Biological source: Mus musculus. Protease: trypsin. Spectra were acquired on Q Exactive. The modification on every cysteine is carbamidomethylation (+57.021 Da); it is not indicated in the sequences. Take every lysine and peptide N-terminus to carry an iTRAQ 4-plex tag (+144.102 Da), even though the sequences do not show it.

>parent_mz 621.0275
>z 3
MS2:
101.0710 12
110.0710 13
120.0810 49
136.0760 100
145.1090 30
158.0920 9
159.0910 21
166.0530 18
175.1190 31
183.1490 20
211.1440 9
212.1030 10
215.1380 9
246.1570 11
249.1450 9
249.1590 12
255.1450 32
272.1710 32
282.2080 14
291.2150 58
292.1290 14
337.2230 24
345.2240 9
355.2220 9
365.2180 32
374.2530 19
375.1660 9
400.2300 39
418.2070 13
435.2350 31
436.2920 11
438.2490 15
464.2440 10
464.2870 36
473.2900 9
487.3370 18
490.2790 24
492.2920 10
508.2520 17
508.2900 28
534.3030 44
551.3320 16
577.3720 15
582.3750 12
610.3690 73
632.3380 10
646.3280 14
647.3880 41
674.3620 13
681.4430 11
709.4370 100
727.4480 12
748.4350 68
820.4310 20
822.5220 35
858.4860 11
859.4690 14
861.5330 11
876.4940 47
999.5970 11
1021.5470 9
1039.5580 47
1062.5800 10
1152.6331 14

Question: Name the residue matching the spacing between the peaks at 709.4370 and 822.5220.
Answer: The peaks are 113.0850 apart, matching leucine or isoleucine (L/I) with residue mass 113.0841.

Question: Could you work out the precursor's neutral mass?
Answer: Neutral mass: 1860.061 Da; formula: (m/z − 1.00728) × 3.

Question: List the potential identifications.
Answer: TPGPIVIYQTLVYPR
Confidence: confident
Also possible: n/a

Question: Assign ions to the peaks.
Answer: imm Q at 101.0710, imm Y at 136.0760, tag ion at 145.1090, y1-NH3 at 158.0920, y1 at 175.1190, int. PI-CO at 183.1490, int. PI at 211.1440, int. TL at 215.1380, b1 at 246.1570, y2-NH3 at 255.1450, y2 at 272.1710, int. YQ at 292.1290, int. PGPI at 365.2180, b3 at 400.2300, y3-NH3 at 418.2070, y3 at 435.2350, int. PGPIV at 464.2870, y4 at 534.3030, int. PGPIVI at 577.3720, a5 at 582.3750, b5 at 610.3690, y5 at 647.3880, a6 at 681.4430, b6 at 709.4370, y6 at 748.4350, b7 at 822.5220, y7-H2O at 858.4860, y7-NH3 at 859.4690, y7 at 876.4940, y8-H2O at 1021.5470, y8 at 1039.5580, y9 at 1152.6331

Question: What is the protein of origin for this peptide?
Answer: Tripartite motif-containing protein 42 (Trim42, Q9D2H5), residues 603 to 617.

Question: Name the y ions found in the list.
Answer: y1, y2, y3, y4, y5, y6, y7, y8 and y9.

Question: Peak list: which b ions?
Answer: b1, b3, b5, b6 and b7.

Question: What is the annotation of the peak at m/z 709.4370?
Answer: The signal at m/z 709.4370 is annotated b6: the first 6 residues (TPGPIV), charge 1+.